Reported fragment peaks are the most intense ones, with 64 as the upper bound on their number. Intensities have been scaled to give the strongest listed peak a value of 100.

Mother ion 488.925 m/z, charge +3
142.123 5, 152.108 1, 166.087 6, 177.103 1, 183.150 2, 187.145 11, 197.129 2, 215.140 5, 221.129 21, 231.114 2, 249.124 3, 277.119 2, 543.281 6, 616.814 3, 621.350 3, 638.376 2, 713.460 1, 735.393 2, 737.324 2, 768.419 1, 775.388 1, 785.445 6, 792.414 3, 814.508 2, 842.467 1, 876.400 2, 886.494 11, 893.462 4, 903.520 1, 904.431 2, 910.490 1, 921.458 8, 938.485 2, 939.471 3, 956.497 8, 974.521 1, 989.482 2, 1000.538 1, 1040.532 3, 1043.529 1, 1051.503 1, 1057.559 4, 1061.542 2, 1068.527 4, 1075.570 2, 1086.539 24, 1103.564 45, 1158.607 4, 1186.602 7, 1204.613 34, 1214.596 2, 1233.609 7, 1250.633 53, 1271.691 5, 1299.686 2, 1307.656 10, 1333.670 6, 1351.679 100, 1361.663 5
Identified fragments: 166.087 is y1 | 737.324 is y6 | 1103.564 is y9 | 1250.633 is y10 | 1351.679 is y11 | 215.140 is b2 | 1299.686 is b11 | 277.119 is y2-H2O | 876.400 is y7-NH3 | 989.482 is y8-NH3 | 1086.539 is y9-NH3 | 543.281 is y9-H2O 2+ | 1233.609 is y10-NH3 | 616.814 is y10-H2O 2+ | 1333.670 is y11-H2O | 197.129 is b2-H2O | 187.145 is a2 | 1271.691 is a11 | 221.129 is internal-TF-CO | 231.114 is internal-TF-H2O | 249.124 is internal-TF | 638.376 is internal-PIRRD
Peptide: ITFPIRRDNGEF
Probability correct: 90%
Lower-ranked matches: none in contention
Modifications: none; Chemical formula: C66H101N19O19; Matched intensity: 67%; Bonds covered: 5 of 11; From protein: Glutamate dehydrogenase (gdh-1, Q23621); Position in protein: 96-107; Neutral mass: 1463.753 Da

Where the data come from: The sample comes from Caenorhabditis elegans. Peptides were generated by digestion with chymotrypsin.